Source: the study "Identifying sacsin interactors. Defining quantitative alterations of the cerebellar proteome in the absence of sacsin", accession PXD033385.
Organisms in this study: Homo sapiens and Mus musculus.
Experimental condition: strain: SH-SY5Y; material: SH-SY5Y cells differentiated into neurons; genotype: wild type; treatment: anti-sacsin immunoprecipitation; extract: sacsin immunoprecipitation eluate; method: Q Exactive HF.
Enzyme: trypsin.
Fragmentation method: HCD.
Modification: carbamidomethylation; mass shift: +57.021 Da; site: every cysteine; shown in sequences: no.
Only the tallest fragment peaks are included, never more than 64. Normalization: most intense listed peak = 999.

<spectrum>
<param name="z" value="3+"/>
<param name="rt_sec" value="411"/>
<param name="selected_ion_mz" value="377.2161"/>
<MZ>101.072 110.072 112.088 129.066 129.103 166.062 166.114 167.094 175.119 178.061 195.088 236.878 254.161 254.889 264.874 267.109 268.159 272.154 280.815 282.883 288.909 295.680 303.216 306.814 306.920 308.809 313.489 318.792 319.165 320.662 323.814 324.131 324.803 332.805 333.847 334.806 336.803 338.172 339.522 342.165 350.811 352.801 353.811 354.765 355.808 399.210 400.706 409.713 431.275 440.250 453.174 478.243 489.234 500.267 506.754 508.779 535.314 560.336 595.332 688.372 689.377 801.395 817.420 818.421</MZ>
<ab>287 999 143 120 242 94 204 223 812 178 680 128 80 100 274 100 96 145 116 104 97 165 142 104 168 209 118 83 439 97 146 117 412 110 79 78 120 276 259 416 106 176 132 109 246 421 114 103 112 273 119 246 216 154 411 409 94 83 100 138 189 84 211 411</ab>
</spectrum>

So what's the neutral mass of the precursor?
Evaluating 3 × (m/z − 1.00728) gives 1128.626 Da.

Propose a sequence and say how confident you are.
* LHRQPVSHR: secure, 98%

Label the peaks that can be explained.
101.072 (Imm-Q); 110.072 (Imm-H); 112.088 (Imm-R-NH3); 175.119 (y1); 268.159 (b4(2+)); 339.522 (y8(3+)); 399.210 (y3); 440.250 (y7(2+)); 500.267 (y8-NH3(2+)); 508.779 (y8(2+)); 535.314 (b4); 595.332 (y5)